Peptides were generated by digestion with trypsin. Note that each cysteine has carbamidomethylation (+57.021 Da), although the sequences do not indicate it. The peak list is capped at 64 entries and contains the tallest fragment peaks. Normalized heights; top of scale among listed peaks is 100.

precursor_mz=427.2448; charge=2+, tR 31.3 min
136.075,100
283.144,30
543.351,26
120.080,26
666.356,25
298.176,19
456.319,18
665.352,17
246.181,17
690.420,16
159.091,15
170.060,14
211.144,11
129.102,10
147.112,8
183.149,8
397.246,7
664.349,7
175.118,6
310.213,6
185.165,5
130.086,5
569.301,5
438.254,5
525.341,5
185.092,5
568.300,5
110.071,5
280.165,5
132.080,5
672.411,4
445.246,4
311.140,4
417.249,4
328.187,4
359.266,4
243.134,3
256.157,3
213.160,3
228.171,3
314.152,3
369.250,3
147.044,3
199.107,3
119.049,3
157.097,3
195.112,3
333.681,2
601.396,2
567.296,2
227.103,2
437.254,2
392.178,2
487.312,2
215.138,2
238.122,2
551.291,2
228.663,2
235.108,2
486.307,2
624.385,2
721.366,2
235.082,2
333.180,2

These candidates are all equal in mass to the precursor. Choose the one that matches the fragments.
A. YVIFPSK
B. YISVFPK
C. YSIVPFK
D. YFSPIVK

Choose D, YFSPIVK. Compare the matched b and y ions: 2 for A, 2 for B, 2 for C and 8 for D.

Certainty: near certain
Peak identities: Imm-F 120.080, y1-H2O 129.102, y1-NH3 130.086, Imm-Y 136.075, y1 147.112, internal-SP-CO 157.097, internal-PI-CO 183.149, internal-SP 185.092, internal-IV-CO 185.165, internal-PI 211.144, internal-IV 213.160, y2-H2O 228.171, y4 2+ 228.663, internal-FS 235.108, y2 246.181, internal-SPI-H2O 280.165, a2 283.144, internal-SPI 298.176, internal-PIV 310.213, b2 311.140, y3 359.266, internal-SPIV 397.246, internal-FSPI 445.246, y4 456.319, y5-H2O 525.341, y5 543.351, y6-H2O 672.411, y6 690.420